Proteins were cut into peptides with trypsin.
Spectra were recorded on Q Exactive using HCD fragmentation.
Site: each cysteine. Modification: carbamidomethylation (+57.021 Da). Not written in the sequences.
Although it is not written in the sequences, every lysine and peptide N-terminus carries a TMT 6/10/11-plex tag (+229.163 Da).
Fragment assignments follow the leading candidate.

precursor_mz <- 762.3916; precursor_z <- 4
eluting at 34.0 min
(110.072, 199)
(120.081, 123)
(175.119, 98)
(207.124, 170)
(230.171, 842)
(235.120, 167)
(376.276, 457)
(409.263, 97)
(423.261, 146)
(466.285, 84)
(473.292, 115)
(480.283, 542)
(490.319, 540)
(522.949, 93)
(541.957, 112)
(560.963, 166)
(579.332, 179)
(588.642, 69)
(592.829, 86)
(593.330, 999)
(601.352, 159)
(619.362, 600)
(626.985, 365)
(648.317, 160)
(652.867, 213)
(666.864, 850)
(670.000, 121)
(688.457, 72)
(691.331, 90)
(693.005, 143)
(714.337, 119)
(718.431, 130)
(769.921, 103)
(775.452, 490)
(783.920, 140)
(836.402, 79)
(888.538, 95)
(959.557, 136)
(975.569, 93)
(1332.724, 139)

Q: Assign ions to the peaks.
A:
y1 376.276
y2 490.319
y3 619.362
y4 718.431
y5 775.452
y6 888.538
y7 975.569
b3++ 423.261
b4 959.557
b4++ 480.283
b6++ 593.330
b7 1332.724
b7++ 666.864
b9++ 783.920
b9+++ 522.949
b10+++ 541.957
b11+++ 560.963
b13+++ 648.317
b14+++ 691.331
y2-NH3 473.292
y3-H2O 601.352
int. PH-CO 207.124
int. PH 235.120
imm H 110.072
imm F 120.081
whole tag 230.171

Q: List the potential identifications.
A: EKENPEFPHGGM(ox)DESLGVENK
Match probability: 99%
Other possibilities: -

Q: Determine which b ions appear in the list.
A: b3, b4, b6, b7, b9, b10, b11, b13 and b14.